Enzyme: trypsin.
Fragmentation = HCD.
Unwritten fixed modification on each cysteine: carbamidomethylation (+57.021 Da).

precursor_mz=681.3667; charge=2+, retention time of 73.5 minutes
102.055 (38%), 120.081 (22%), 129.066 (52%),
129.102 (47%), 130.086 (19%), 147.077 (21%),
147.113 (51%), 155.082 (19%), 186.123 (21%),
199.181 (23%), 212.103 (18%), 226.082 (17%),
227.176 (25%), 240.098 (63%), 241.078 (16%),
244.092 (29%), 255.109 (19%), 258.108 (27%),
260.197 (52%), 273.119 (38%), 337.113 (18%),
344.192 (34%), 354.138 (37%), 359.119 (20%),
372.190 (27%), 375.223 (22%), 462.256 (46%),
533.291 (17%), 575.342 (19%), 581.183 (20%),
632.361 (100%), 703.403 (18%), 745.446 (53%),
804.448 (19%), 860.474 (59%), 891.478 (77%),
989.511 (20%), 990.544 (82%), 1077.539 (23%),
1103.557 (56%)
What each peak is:
129.102,y1-H2O
130.086,y1-NH3
147.113,y1
255.109,b3-H2O
273.119,b3
344.192,a4
372.190,b4
375.223,y3
533.291,y5
703.403,y7
804.448,y8
891.478,y9
990.544,y10
Best match: GTNVVSTGLGTIDK
Confidence: firm, 98%
Modifications: none | Chemical formula: C57H100N16O22 | Precursor mass error: -0.7 ppm | Explained intensity: 34% | Backbone bonds with an ion: 8 of 13 | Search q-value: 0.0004 | Specificity: one end was not made by the enzyme | Residues the ladder does not order: G1-N3, G8-L9, G10-T11, I12-D13